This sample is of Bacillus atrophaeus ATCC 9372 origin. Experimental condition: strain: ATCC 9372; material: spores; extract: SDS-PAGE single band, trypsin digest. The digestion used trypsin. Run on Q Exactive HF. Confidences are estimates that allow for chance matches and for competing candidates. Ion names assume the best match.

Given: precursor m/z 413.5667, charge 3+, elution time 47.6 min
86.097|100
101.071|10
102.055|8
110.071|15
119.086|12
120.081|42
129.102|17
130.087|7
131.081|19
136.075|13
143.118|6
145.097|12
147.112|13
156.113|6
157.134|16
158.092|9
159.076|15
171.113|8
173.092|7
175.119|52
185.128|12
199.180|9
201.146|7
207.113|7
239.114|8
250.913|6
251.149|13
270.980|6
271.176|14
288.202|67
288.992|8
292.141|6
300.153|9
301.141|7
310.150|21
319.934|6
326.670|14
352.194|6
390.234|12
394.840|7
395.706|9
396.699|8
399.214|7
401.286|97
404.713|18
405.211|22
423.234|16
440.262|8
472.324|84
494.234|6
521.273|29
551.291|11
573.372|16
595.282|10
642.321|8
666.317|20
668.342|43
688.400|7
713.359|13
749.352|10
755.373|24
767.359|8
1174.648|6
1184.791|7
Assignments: 175.119 = y1, 288.202 = y2, 401.286 = y3, 201.146 = y3 2+, 472.324 = y4, 573.372 = y5, 688.400 = y6, 173.092 = b2, 310.150 = b3, 423.234 = b4, 551.291 = b5, 666.317 = b6, 767.359 = b7, 158.092 = y1-NH3, 271.176 = y2-NH3, 292.141 = b3-H2O, 749.352 = b7-H2O, 145.097 = a2, 157.134 = int AI-CO, 185.128 = int AI, 239.114 = int TH, 251.149 = int HL, 352.194 = int THL, 494.234 = int HLQD, 86.097 = Imm-L/I, 101.071 = Imm-Q, 110.071 = Imm-H
Top hit: ATHLQDTAILR [99%]
Modifications: none; Chemical formula: C53H91N17O17; Calculated monoisotopic mass: 1237.6779 Da; Cleavages seen: 9 of 10; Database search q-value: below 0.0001; Organism: Bacillus atrophaeus; Neutral mass: 1237.678 Da
Likely co-fragmented peptide: ASFMSGVK, charge 2, m/z 413.71; its peaks: 147.112 = y1, 159.076 = b2, 390.234 = y4, 521.273 = y5, 668.342 = y6, 755.373 = y7